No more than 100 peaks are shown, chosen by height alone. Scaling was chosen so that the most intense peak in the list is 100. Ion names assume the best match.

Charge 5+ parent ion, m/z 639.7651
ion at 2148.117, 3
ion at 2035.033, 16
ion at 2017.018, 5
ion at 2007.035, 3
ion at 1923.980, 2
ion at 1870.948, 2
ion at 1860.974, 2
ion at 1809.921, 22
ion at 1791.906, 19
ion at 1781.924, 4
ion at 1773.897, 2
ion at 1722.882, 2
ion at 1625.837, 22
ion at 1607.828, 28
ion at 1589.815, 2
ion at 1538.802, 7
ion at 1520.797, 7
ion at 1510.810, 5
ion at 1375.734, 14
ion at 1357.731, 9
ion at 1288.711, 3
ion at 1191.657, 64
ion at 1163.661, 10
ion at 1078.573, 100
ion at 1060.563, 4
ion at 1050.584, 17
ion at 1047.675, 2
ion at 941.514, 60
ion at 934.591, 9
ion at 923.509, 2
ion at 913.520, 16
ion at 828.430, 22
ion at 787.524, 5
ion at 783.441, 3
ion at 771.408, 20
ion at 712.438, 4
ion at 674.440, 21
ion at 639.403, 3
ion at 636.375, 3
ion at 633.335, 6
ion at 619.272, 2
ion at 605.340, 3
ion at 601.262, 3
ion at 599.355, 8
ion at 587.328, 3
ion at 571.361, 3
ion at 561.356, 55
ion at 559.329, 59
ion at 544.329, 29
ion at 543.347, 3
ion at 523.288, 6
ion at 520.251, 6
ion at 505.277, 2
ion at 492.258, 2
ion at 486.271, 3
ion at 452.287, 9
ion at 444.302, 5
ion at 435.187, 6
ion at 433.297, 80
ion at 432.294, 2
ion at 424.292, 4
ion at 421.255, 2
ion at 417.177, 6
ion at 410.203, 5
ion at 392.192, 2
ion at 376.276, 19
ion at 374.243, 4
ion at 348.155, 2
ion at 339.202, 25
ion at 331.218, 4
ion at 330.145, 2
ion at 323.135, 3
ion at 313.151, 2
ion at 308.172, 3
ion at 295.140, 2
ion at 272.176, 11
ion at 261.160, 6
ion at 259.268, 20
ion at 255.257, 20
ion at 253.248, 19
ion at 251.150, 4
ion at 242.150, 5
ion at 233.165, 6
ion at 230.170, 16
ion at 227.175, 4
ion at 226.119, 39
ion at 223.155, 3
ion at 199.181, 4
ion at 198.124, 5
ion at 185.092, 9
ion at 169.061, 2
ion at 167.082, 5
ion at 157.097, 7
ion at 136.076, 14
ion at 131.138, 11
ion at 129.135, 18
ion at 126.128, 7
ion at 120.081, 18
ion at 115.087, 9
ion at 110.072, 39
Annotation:
1078.573 b8+
433.297 y2+
1191.657 b9+
941.514 b7+
559.329 b3+
561.356 y3+
226.119 PQ internal
110.072 immonium H
544.329 y3-NH3+
1607.828 b13-H2O+
339.202 PQL internal
1809.921 b15+
1625.837 b13+
828.430 b6+
674.440 y4+
771.408 b5+
1791.906 b15-H2O+
376.276 y1+
129.135 reporter ion
120.081 immonium F
1050.584 a8+
2035.033 b17+
913.520 a7+
230.170 intact tag
136.076 immonium Y
1375.734 b11+
131.138 reporter ion
1163.661 a9+
934.591 y6+
185.092 PS internal
452.287 PQLI internal
1357.731 b11-H2O+
599.355 PQLIF internal
1520.797 b12-H2O+
1538.802 b12+
157.097 PS-CO internal
126.128 reporter ion
523.288 PSPQL internal
261.160 IF internal
233.165 IF-CO internal
633.335 PN[Deamidated]GLHL internal
435.187 PSYS internal
520.251 PN[Deamidated]GLH internal
787.524 y5+
410.203 PSPQ internal
242.150 QL internal
198.124 PQ-CO internal
167.082 PS-H2O internal
1510.810 a12+
444.302 b2+
2017.018 b17-H2O+
331.218 b1+
251.150 LH internal
712.438 PQLIFI internal
227.175 LI internal
374.243 LIF internal
1060.563 b8-H2O+
1781.924 a15+
199.181 LI-CO internal
308.172 GLH internal
636.375 PSPQLI internal
543.347 y3-H2O+
2148.117 b18+
223.155 LH-CO internal
1288.711 b10+
2007.035 a17+
587.328 b9-H2O++
1047.675 y7+
348.155 PSY internal
330.145 PSY-H2O internal
619.272 PSYSPS internal
313.151 SPQ internal
295.140 SPQ-H2O internal
421.255 GLHL internal
1722.882 b14+
923.509 b7-H2O+
Call: [TMT6plex]-TIDPN[Deamidated]GLHLPSYSPSPQLIFIIQGK[TMT6plex] - near certain
PTMs: a TMT 6/10/11-plex tag on the N-terminus, deamidation on N5 and a TMT 6/10/11-plex tag on K25 | Formula: C143[13C]8H238N32[15N]2O41 | Calculated monoisotopic mass: 3193.7793 Da | Precursor mass error: +3.1 ppm | Share of listed intensity explained: 89% | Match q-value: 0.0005 | Precursor neutral mass: 3193.789 Da | Order not fixed by the main ion series: P4-N5, P16-Q17

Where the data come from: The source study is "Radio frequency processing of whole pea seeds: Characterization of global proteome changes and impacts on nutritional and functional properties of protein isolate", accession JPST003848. Taxonomy: Lathyrus oleraceus subsp. oleraceus. Sample conditions: material: seed protein isolate. Digestion enzyme: trypsin. Instrument for these spectra: Q Exactive.